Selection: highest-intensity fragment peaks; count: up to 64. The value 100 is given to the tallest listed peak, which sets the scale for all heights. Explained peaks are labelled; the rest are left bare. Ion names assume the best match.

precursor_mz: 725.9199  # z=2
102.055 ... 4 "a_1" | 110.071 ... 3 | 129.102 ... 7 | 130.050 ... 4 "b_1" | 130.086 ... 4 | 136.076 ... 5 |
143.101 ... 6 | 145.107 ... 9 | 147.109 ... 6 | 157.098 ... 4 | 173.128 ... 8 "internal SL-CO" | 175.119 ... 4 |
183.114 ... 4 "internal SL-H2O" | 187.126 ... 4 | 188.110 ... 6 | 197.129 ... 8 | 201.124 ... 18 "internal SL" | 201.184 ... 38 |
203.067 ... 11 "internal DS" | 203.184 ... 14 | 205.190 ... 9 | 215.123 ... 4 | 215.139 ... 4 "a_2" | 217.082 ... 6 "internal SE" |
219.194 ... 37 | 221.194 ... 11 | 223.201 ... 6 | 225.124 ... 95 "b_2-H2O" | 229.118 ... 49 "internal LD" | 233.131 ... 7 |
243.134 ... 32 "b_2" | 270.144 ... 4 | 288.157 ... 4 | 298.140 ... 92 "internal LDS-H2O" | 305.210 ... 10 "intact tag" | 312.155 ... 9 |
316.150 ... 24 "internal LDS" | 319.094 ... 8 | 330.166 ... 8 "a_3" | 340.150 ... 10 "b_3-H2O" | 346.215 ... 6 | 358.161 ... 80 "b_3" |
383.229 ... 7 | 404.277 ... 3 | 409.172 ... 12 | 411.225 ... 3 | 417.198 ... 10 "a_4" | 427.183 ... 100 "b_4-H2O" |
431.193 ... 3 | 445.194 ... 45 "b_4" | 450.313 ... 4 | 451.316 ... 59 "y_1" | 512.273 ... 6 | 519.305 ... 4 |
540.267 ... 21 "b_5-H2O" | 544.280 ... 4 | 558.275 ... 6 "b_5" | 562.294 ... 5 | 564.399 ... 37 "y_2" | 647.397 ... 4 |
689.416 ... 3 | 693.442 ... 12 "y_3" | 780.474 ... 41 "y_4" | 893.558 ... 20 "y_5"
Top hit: [Acetyl]-SLDSLLSELK[iTRAQ8plex]
ID confidence: confident
Molecular formula: C57[13C]7H111N14[15N]O22 | Error: +1.3 ppm | Intensity explained: 74% | Bonds covered: 9 of 9 | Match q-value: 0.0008 | Measured neutral mass: 1449.825 Da

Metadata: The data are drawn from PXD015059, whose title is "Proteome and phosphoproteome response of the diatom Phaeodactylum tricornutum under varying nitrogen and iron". Taxonomy: Phaeodactylum tricornutum. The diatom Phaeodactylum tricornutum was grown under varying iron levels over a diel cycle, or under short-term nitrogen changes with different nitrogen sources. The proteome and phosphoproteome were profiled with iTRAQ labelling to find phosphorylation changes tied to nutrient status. Digest: trypsin. Which instrument? LTQ Orbitrap Velos.